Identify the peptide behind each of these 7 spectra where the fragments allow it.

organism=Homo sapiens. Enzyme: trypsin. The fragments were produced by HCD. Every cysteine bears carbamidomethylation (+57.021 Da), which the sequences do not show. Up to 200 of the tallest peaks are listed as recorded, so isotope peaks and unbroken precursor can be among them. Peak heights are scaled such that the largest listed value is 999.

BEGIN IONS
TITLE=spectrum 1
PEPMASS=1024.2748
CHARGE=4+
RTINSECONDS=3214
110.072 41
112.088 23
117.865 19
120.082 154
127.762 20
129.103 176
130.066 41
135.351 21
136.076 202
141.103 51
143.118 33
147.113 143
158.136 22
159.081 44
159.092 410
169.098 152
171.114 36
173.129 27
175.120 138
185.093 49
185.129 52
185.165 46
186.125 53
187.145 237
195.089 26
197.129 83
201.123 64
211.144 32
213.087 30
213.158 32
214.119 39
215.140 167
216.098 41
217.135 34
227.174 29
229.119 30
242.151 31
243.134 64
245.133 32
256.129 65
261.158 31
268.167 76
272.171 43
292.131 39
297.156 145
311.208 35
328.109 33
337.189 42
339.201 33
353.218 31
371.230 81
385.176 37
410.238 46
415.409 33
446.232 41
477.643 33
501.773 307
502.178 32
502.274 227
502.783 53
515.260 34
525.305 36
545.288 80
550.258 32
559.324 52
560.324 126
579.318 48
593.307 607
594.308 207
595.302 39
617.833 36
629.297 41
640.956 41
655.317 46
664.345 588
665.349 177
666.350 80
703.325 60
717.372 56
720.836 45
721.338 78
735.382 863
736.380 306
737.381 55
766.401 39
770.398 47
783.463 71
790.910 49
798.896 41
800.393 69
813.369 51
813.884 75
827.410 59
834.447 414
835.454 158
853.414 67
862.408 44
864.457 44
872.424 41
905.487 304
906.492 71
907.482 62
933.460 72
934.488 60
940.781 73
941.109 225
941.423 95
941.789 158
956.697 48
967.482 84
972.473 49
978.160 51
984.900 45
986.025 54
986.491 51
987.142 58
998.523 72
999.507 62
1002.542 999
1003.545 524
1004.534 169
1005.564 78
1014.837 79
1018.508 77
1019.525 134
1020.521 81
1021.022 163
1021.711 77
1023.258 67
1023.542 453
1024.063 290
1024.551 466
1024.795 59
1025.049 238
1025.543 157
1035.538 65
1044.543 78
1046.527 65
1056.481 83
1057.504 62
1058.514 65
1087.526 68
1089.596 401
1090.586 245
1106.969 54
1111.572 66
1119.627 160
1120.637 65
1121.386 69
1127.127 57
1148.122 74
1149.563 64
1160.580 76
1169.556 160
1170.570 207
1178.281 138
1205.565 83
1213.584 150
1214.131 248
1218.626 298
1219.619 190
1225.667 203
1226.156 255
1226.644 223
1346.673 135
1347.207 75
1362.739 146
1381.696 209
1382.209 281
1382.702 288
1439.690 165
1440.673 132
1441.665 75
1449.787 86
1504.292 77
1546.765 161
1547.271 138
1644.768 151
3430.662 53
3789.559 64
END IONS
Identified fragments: 175.120 (y1), 593.307 (y5), 297.156 (y5++), 664.345 (y6), 735.382 (y7), 834.447 (y8), 905.487 (y9), 1002.542 (y10), 501.773 (y10++), 545.288 (y11++), 1218.626 (y12), 1225.667 (y24++), 211.144 (b2), 655.317 (b5), 1056.481 (b8), 1169.556 (b9), 1381.696 (b25++), 717.372 (y7-H2O), 1019.525 (prec-H2O++++), 141.103 (PA-CO internal), 143.118 (LG-CO internal), 169.098 (PA internal), 171.114 (LG internal), 185.093 (SP internal), 185.129 (AI internal), 215.140 (IE-CO internal), 216.098 (SQ internal), 242.151 (AVA internal), 243.134 (IE internal), 256.129 (SPA internal), 268.167 (PAV internal), 337.189 (PPAA internal), 339.201 (PAVA internal), 353.218 (PAAI internal), 385.176 (ESPA internal), 410.238 (PAVAA internal), 515.260 (SQWL internal), 579.318 (PPAAIE internal), 112.088 (imm(R-NH3)), 136.076 (imm(Y)), 159.092 (imm(W)), 502.274 (y10++ isotope), 594.308 (y5 isotope), 665.349 (y6 isotope), 666.350 (y6 2nd isotope), 736.380 (y7 isotope), 737.381 (y7 2nd isotope), 835.454 (y8 isotope), 906.492 (y9 isotope), 1003.545 (y10 isotope), 1382.209 (b25++ isotope), 1382.702 (b25++ 2nd isotope)
Candidates:
1. LPEEWSQWLGGSSWPGYVRPLPPAAIESPAVAAPAYSR selected as M+1 (confidence 90%)
Backbone bonds with an ion: 15 of 37; Observed mass: 4093.070 Da (M+1 peak)

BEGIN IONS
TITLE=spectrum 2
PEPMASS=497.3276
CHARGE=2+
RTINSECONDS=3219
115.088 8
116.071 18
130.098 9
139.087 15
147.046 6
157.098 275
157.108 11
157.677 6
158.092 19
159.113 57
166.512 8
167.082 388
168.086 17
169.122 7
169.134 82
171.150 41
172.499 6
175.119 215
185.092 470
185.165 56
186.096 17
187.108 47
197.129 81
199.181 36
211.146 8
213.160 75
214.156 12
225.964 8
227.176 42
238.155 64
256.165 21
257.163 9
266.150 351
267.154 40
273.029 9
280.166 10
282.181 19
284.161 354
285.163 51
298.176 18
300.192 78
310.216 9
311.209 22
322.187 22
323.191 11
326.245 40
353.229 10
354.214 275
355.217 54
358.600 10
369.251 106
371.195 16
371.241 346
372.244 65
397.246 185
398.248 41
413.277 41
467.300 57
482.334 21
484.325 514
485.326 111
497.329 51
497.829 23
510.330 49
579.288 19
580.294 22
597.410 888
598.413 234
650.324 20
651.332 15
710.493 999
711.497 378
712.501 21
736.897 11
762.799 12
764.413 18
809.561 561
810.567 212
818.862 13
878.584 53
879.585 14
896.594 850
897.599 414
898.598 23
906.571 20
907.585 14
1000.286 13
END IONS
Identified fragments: 175.119 (y1), 371.241 (y3), 484.325 (y4), 597.410 (y5), 710.493 (y6), 809.561 (y7), 896.594 (y8), 185.092 (b2), 284.161 (b3), 397.246 (b4), 510.330 (b5), 157.108 (y1-H2O), 158.092 (y1-NH3), 257.163 (y2-NH3), 353.229 (y3-H2O), 354.214 (y3-NH3), 467.300 (y4-NH3), 878.584 (y8-H2O), 167.082 (b2-H2O), 266.150 (b3-H2O), 157.098 (a2), 256.165 (a3), 369.251 (a4), 482.334 (a5), 497.329 (prec++), 159.113 (SV-CO internal), 169.134 (PV-CO internal), 185.165 (VL-CO internal), 187.108 (SV internal), 197.129 (PV internal), 199.181 (LL-CO internal), 211.146 (LP internal), 213.160 (VL internal), 227.176 (LL internal), 282.181 (SVL-H2O internal), 300.192 (SVL internal), 326.245 (VLL internal), 413.277 (SVLL internal), 168.086 (b2-H2O isotope), 186.096 (b2 isotope), 267.154 (b3-H2O isotope), 285.163 (b3 isotope), 355.217 (y3-NH3 isotope), 372.244 (y3 isotope), 398.248 (b4 isotope), 485.326 (y4 isotope), 497.829 (prec++ isotope), 598.413 (y5 isotope), 711.497 (y6 isotope), 712.501 (y6 2nd isotope), 810.567 (y7 isotope), 879.585 (y8-H2O isotope), 897.599 (y8 isotope), 898.598 (y8 2nd isotope)
Candidates:
1. PSVLLLPVR (confidence 99%)
Backbone bonds with an ion: 7 of 8; Observed mass: 992.641 Da

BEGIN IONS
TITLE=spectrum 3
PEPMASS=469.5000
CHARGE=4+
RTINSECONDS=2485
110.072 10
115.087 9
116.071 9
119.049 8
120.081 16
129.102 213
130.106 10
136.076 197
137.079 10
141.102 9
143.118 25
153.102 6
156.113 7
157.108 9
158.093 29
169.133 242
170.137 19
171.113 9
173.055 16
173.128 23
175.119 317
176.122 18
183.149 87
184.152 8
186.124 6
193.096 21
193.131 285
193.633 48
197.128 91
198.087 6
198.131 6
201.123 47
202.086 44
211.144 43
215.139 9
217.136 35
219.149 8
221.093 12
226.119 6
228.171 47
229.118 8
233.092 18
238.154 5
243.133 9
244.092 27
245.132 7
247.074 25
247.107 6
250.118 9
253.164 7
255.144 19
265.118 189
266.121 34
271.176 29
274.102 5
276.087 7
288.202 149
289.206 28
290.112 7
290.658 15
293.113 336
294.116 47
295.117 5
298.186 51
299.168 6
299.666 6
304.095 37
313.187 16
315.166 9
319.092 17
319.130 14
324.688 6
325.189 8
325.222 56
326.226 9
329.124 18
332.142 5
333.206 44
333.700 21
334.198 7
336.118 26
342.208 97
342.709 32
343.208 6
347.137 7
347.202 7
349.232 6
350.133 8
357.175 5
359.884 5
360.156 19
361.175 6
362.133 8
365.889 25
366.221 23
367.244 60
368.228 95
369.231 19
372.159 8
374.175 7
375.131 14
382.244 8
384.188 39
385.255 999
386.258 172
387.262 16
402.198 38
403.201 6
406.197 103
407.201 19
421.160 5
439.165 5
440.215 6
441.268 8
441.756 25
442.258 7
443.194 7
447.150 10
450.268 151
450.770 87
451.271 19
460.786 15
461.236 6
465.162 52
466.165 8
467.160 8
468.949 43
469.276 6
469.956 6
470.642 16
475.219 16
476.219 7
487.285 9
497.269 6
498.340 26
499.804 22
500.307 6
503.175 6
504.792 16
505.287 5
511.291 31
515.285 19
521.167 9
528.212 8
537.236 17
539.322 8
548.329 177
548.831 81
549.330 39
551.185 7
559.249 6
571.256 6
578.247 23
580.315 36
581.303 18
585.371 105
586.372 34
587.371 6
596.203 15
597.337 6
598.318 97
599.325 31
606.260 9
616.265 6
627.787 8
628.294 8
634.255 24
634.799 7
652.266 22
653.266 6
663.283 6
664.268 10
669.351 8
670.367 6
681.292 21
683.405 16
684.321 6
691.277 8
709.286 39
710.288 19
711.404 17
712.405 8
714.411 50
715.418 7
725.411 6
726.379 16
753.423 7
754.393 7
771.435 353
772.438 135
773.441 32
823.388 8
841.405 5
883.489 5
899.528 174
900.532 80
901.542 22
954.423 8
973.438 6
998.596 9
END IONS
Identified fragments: 175.119 (y1), 288.202 (y2), 385.255 (y3), 193.131 (y3++), 498.340 (y4), 585.371 (y5), 714.411 (y6), 771.435 (y7), 899.528 (y8), 450.268 (y8++), 998.596 (y9), 499.804 (y9++), 548.329 (y10++), 365.889 (y10+++), 293.113 (b2), 406.197 (b3), 537.236 (b4), 652.266 (b5), 709.286 (b6), 157.108 (y1-H2O), 158.093 (y1-NH3), 271.176 (y2-NH3), 367.244 (y3-H2O), 368.228 (y3-NH3), 753.423 (y7-H2O), 441.756 (y8-NH3++), 539.322 (y10-H2O++), 726.379 (y14-H2O++), 634.255 (b5-H2O), 691.277 (b6-H2O), 265.118 (a2), 681.292 (a6), 169.133 (PV-CO internal), 173.055 (DG internal), 173.128 (SI-CO internal), 183.149 (IP-CO internal), 186.124 (KG internal), 197.128 (PV internal), 201.123 (SI internal), 211.144 (IP internal), 215.139 (EI-CO internal), 217.136 (IM-CO internal), 226.119 (GAP internal), 228.171 (VK internal), 243.133 (EI internal), 244.092 (DGA internal), 245.132 (IM internal), 247.074 (MD internal), 274.102 (GES internal), 304.095 (MDG internal), 315.166 (KGE internal), 325.189 (GAPV internal), 325.222 (PVK internal), 360.156 (IMD internal), 374.175 (EIM internal), 375.131 (MDGA internal), 382.244 (PVKG internal), 402.198 (KGES internal), 598.318 (PVKGES internal), 136.076 (imm(Y)), 137.079 (imm(Y) isotope), 170.137 (PV-CO internal isotope), 176.122 (y1 isotope), 184.152 (IP-CO internal isotope), 193.633 (y3++ isotope), 198.131 (PV internal isotope), 266.121 (a2 isotope), 289.206 (y2 isotope), 294.116 (b2 isotope), 295.117 (b2 2nd isotope), 326.226 (PVK internal isotope), 366.221 (y10+++ isotope), 369.231 (y3-NH3 isotope), 386.258 (y3 isotope), 387.262 (y3 2nd isotope), 403.201 (KGES internal isotope), 407.201 (b3 isotope), 442.258 (y8-NH3++ isotope), 450.770 (y8++ isotope), 451.271 (y8++ 2nd isotope), 500.307 (y9++ isotope), 548.831 (y10++ isotope), 549.330 (y10++ 2nd isotope), 586.372 (y5 isotope), 587.371 (y5 2nd isotope), 599.325 (PVKGES internal isotope), 653.266 (b5 isotope), 710.288 (b6 isotope), 715.418 (y6 isotope), 772.438 (y7 isotope), 773.441 (y7 2nd isotope), 900.532 (y8 isotope), 901.542 (y8 2nd isotope)
Candidates:
1. YEIMDGAPVKGESIPIR (confidence 90%)
Backbone bonds with an ion: 15 of 16; Observed mass: 1873.971 Da

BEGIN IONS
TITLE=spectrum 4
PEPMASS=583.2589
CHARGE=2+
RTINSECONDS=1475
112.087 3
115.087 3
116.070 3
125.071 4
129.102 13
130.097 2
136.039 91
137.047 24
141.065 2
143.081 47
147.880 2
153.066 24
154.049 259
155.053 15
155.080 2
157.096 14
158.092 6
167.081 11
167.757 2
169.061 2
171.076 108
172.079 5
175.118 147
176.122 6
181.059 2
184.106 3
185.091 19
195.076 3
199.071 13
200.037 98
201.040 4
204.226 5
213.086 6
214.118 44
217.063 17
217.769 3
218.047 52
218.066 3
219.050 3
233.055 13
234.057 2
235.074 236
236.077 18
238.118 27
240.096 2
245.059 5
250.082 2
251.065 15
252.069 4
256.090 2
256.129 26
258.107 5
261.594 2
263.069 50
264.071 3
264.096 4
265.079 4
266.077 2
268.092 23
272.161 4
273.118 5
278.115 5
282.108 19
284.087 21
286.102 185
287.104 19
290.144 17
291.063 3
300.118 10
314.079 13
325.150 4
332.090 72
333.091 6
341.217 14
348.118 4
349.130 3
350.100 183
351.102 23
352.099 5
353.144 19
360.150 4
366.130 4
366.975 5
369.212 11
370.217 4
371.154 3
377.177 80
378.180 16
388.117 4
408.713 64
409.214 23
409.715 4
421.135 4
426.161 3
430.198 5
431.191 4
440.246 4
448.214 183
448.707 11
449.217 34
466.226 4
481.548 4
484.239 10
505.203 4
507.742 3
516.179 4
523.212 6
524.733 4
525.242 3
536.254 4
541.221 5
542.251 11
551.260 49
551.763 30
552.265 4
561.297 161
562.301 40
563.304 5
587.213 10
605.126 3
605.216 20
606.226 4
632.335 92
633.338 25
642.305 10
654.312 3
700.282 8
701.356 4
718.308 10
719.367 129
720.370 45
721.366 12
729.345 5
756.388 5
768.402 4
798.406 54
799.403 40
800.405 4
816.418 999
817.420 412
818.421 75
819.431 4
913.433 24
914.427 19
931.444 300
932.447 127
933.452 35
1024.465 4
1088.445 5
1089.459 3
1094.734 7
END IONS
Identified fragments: 175.118 (y1), 290.144 (y2), 377.177 (y3), 448.214 (y4), 561.297 (y5), 632.335 (y6), 719.367 (y7), 816.418 (y8), 408.713 (y8++), 931.444 (y9), 466.226 (y9++), 235.074 (b2), 350.100 (b3), 605.216 (b6), 718.308 (b7), 158.092 (y1-NH3), 273.118 (y2-NH3), 360.150 (y3-NH3), 431.191 (y4-NH3), 701.356 (y7-H2O), 798.406 (y8-H2O), 913.433 (y9-H2O), 171.076 (b2-CH4SO), 217.063 (b2-H2O), 286.102 (b3-CH4SO), 332.090 (b3-H2O), 516.179 (b5-H2O), 541.221 (b6-CH4SO), 587.213 (b6-H2O), 654.312 (b7-CH4SO), 551.260 (prec-CH4SO++), 157.096 (PS-CO internal), 167.081 (PS-H2O internal), 185.091 (PS internal), 213.086 (DP internal), 238.118 (PSA-H2O internal), 256.129 (PSA internal), 263.069 (M(+15.99)D internal), 272.161 (SAL internal), 282.108 (DPS-H2O internal), 300.118 (DPS internal), 369.212 (PSAL internal), 371.154 (DPSA internal), 440.246 (PSALA internal), 112.087 (imm(R-NH3)), 172.079 (b2-CH4SO isotope), 176.122 (y1 isotope), 218.066 (b2-H2O isotope), 236.077 (b2 isotope), 264.071 (M(+15.99)D internal isotope), 287.104 (b3-CH4SO isotope), 333.091 (b3-H2O isotope), 351.102 (b3 isotope), 370.217 (PSAL internal isotope), 378.180 (y3 isotope), 409.214 (y8++ isotope), 409.715 (y8++ 2nd isotope), 449.217 (y4 isotope), 551.763 (prec-CH4SO++ isotope), 552.265 (prec-CH4SO++ 2nd isotope), 562.301 (y5 isotope), 563.304 (y5 2nd isotope), 633.338 (y6 isotope), 720.370 (y7 isotope), 799.403 (y8-H2O isotope), 800.405 (y8-H2O 2nd isotope), 817.420 (y8 isotope), 818.421 (y8 2nd isotope), 819.431 (y8 3rd isotope), 932.447 (y9 isotope), 933.452 (y9 2nd isotope)
Candidates:
1. SM(+15.99)DPSALASDR (confidence 99%)
Backbone bonds with an ion: 9 of 10; Observed mass: 1164.503 Da

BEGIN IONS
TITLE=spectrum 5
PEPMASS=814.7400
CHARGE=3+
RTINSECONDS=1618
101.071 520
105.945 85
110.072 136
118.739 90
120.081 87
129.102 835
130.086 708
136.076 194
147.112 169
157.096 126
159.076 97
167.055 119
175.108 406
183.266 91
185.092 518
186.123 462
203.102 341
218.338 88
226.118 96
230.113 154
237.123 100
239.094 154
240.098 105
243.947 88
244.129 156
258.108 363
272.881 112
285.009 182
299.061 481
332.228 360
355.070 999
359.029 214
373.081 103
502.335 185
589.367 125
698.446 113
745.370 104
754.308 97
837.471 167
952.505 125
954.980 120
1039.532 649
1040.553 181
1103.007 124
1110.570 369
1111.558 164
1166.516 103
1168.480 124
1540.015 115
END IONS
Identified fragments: 147.112 (y1), 332.228 (y3), 502.335 (y5), 589.367 (y6), 837.471 (y8), 952.505 (y9), 1039.532 (y10), 1110.570 (y11), 203.102 (b2), 745.370 (b14++), 129.102 (y1-H2O), 130.086 (y1-NH3), 1111.558 (y21-NH3++), 185.092 (b2-H2O), 175.108 (a2), 101.071 (imm(Q)), 120.081 (imm(F))
Candidates:
1. TTQETIDKTANQASDTFSGIGKK selected as M+1 (confidence 35%)
2. TTQ(+0.98)ETIDKTANQASDTFSGIGKK (confidence 20%)
3. TTQETIDKTAN(+0.98)QASDTFSGIGKK (confidence 20%)
4. TTQETIDKTANQ(+0.98)ASDTFSGIGKK (confidence 15%)
Observed mass: 2441.198 Da (M+1 peak)

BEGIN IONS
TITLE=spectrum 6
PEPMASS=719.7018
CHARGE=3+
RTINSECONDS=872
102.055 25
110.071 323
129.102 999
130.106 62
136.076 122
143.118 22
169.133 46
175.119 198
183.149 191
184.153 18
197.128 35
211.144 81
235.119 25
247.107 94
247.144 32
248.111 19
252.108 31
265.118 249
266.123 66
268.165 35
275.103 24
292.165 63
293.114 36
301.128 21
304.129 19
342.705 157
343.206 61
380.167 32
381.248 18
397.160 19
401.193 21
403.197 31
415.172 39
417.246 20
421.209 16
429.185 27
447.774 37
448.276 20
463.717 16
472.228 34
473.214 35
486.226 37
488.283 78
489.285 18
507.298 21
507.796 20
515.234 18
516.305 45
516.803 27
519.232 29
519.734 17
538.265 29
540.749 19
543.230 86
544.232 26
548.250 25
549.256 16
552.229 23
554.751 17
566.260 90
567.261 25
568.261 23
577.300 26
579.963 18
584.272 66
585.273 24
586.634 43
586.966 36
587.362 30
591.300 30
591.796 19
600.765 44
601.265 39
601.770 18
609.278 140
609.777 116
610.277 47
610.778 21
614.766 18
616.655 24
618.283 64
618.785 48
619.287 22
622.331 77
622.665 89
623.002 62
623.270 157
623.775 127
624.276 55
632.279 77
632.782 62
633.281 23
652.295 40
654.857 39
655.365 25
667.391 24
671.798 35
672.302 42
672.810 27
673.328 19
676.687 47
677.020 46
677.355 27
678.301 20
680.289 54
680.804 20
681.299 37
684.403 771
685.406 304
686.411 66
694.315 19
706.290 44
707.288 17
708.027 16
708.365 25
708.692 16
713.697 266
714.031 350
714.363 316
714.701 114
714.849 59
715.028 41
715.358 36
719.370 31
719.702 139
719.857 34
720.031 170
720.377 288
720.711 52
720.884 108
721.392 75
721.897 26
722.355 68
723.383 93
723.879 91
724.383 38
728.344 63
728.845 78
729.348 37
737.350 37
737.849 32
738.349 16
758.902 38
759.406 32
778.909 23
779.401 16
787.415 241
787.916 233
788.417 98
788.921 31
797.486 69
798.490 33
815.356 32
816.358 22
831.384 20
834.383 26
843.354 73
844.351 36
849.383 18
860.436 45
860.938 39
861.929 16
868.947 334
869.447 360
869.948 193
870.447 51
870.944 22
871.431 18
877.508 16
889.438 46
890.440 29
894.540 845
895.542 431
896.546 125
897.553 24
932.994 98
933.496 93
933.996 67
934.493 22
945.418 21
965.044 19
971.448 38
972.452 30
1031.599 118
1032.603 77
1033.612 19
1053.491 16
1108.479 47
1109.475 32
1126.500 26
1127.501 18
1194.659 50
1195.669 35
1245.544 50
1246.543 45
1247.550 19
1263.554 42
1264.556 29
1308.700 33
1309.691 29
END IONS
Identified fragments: 175.119 (y1), 417.246 (y3), 488.283 (y4), 684.403 (y6), 342.705 (y6++), 797.486 (y7), 894.540 (y8), 447.774 (y8++), 1031.599 (y9), 516.305 (y9++), 1194.659 (y10), 1308.700 (y11), 654.857 (y11++), 723.383 (y12++), 758.902 (y13++), 787.415 (y14++), 868.947 (y15++), 932.994 (y16++), 622.331 (y16+++), 676.687 (y17+++), 293.114 (b2), 421.209 (b3), 584.272 (b4), 849.383 (b7), 1126.500 (b9), 1263.554 (b10), 632.279 (b10++), 680.804 (b11++), 737.350 (b12++), 877.508 (y8-NH3), 507.298 (y9-H2O++), 778.909 (y14-NH3++), 860.436 (y15-NH3++), 275.103 (b2-H2O), 403.197 (b3-H2O), 566.260 (b4-H2O), 694.315 (b6-H2O), 831.384 (b7-H2O), 945.418 (b8-H2O), 473.214 (b8-H2O++), 1108.479 (b9-H2O), 554.751 (b9-H2O++), 1245.544 (b10-H2O), 623.270 (b10-H2O++), 671.798 (b11-H2O++), 728.344 (b12-H2O++), 861.929 (b15-H2O++), 102.055 (a1), 265.118 (a2), 713.697 (prec-H2O+++), 719.702 (prec+++), 169.133 (PV-CO internal), 183.149 (PL-CO internal), 197.128 (PV internal), 211.144 (PL internal), 235.119 (HP internal), 252.108 (HN internal), 266.123 (GAH internal), 268.165 (PVA internal), 292.165 (YK internal), 301.128 (YH internal), 380.167 (GAHN internal), 381.248 (LPVA internal), 415.172 (HNY internal), 429.185 (YGAH internal), 552.229 (HNYH internal), 110.071 (imm(H)), 136.076 (imm(Y)), 184.153 (PL-CO internal isotope), 343.206 (y6++ isotope), 448.276 (y8++ isotope), 489.285 (y4 isotope), 507.796 (y9-H2O++ isotope), 516.803 (y9++ isotope), 567.261 (b4-H2O isotope), 585.273 (b4 isotope), 622.665 (y16+++ isotope), 623.002 (y16+++ 2nd isotope), 623.775 (b10-H2O++ isotope), 624.276 (b10-H2O++ 2nd isotope), 632.782 (b10++ isotope), 633.281 (b10++ 2nd isotope), 672.302 (b11-H2O++ isotope), 672.810 (b11-H2O++ 2nd isotope), 677.020 (y17+++ isotope), 677.355 (y17+++ 2nd isotope), 685.406 (y6 isotope), 686.411 (y6 2nd isotope), 714.031 (prec-H2O+++ isotope), 714.363 (prec-H2O+++ 2nd isotope), 714.701 (prec-H2O+++ 3rd isotope), 720.031 (prec+++ isotope), 723.879 (y12++ isotope), 724.383 (y12++ 2nd isotope), 728.845 (b12-H2O++ isotope), 729.348 (b12-H2O++ 2nd isotope), 737.849 (b12++ isotope), 738.349 (b12++ 2nd isotope), 759.406 (y13++ isotope), 787.916 (y14++ isotope), 788.417 (y14++ 2nd isotope), 788.921 (y14++ 3rd isotope), 798.490 (y7 isotope), 860.938 (y15-NH3++ isotope), 869.447 (y15++ isotope), 869.948 (y15++ 2nd isotope), 870.447 (y15++ 3rd isotope), 895.542 (y8 isotope), 896.546 (y8 2nd isotope), 897.553 (y8 3rd isotope), 933.496 (y16++ isotope), 933.996 (y16++ 2nd isotope), 934.493 (y16++ 3rd isotope), 1032.603 (y9 isotope), 1033.612 (y9 2nd isotope), 1109.475 (b9-H2O isotope), 1127.501 (b9 isotope), 1195.669 (y10 isotope), 1246.543 (b10-H2O isotope), 1247.550 (b10-H2O 2nd isotope), 1264.556 (b10 isotope)
Candidates:
1. EYKYGAHNYHPLPVALER (confidence 99%)
Backbone bonds with an ion: 15 of 17; Observed mass: 2156.084 Da

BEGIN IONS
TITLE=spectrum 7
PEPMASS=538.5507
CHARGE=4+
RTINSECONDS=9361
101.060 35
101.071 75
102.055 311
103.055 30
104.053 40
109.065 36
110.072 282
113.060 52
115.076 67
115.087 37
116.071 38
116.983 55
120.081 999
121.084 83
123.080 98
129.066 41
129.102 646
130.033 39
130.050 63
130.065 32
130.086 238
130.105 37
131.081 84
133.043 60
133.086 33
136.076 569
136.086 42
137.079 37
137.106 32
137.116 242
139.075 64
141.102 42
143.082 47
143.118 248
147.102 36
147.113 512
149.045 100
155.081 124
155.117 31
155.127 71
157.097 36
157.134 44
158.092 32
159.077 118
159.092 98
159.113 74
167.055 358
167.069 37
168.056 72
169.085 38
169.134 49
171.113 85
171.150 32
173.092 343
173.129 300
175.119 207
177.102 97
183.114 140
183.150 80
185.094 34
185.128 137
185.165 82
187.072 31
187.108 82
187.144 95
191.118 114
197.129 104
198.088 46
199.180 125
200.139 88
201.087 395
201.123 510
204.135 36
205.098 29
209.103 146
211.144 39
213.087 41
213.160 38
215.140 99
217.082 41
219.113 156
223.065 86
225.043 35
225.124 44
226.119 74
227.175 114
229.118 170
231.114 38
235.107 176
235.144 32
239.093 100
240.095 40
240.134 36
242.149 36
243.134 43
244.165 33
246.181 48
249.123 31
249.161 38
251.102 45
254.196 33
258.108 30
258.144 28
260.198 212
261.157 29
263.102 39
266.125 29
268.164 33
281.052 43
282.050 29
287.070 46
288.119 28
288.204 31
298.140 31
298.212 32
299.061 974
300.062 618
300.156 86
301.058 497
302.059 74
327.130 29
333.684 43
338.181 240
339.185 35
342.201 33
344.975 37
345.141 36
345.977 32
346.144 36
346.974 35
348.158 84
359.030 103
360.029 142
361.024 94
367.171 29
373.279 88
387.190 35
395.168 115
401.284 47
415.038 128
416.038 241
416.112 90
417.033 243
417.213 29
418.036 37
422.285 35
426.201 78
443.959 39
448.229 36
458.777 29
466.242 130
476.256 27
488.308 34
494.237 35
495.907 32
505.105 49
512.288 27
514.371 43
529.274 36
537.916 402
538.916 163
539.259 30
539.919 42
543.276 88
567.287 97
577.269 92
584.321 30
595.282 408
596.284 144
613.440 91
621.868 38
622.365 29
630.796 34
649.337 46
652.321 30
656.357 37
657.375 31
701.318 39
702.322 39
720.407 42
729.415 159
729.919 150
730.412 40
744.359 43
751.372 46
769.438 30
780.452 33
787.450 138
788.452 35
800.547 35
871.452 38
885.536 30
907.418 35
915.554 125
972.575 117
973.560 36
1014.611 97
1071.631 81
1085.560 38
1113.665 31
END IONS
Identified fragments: 147.113 (y1), 260.198 (y2), 373.279 (y3), 187.144 (y3++), 488.308 (y4), 787.450 (y7), 915.554 (y8), 1014.611 (y9), 621.868 (y11++), 657.375 (y12++), 729.415 (y14++), 201.123 (b2), 338.181 (b3), 466.242 (b5), 595.282 (b6), 298.140 (b6++), 751.372 (b8), 129.102 (y1-H2O), 130.086 (y1-NH3), 769.438 (y7-H2O), 720.407 (y14-H2O++), 183.114 (b2-H2O), 448.229 (b5-H2O), 577.269 (b6-H2O), 173.129 (a2), 567.287 (a6), 240.095 (AGE-H2O internal), 258.108 (AGE internal), 266.125 (HAG internal), 288.119 (SAE internal), 300.156 (AEV internal), 342.201 (DIL internal), 345.141 (GSAE internal), 387.190 (SAEV internal), 395.168 (HAGE internal), 102.055 (imm(E)), 110.072 (imm(H)), 339.185 (b3 isotope), 596.284 (b6 isotope), 622.365 (y11++ isotope), 729.919 (y14++ isotope), 788.452 (y7 isotope)
Candidates:
1. TVHAGEVGSAEVVKEAVDILK (confidence 99%)
Backbone bonds with an ion: 15 of 20; Observed mass: 2150.174 Da